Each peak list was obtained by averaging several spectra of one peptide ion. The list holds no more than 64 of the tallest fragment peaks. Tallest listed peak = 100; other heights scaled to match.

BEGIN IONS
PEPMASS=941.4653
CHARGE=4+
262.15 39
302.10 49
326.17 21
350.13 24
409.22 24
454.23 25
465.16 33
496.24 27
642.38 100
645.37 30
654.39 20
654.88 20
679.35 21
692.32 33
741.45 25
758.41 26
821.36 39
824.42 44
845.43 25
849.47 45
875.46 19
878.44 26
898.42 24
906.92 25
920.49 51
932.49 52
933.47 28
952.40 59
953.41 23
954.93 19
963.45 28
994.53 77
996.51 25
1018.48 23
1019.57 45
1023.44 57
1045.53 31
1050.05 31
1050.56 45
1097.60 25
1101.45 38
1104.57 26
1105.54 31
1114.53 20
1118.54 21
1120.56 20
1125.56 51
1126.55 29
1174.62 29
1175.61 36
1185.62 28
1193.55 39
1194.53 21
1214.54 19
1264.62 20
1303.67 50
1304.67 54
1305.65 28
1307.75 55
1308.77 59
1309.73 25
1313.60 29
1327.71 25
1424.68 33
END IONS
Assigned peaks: 262.15 -> y2 | 350.13 -> int(SFD) | 409.22 -> y3 | 496.24 -> y4 | 824.42 -> y7 | 898.42 -> b18-NH3^2 | 906.92 -> b18^2 | 920.49 -> y8-NH3 | 954.93 -> b19-NH3^2 | 963.45 -> b19^2 | 994.53 -> y9 | 1104.57 -> b22-H2O^2 | 1118.54 -> b10 | 1125.56 -> y10 | 1126.55 -> y10 iso1 | 1214.54 -> b11-H2O | 1424.68 -> y13
Candidates, best first:
#1 QNFLQTDASINHGNSGGALVNSLGELMGINTLSFDK	high
Modified residues: none | Monoisotopic mass: 3761.8319 Da | Share of listed intensity explained: 26% | Bonds covered: 10 of 35 | Organism: Escherichia coli | Order not shown by the fragments: Q1-I10, N11-A18, V20-L23, G24-L26, G28-I29, N30-L32, D35-K36

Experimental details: Species sampled: Escherichia coli. The spectra were recorded with HCD fragmentation.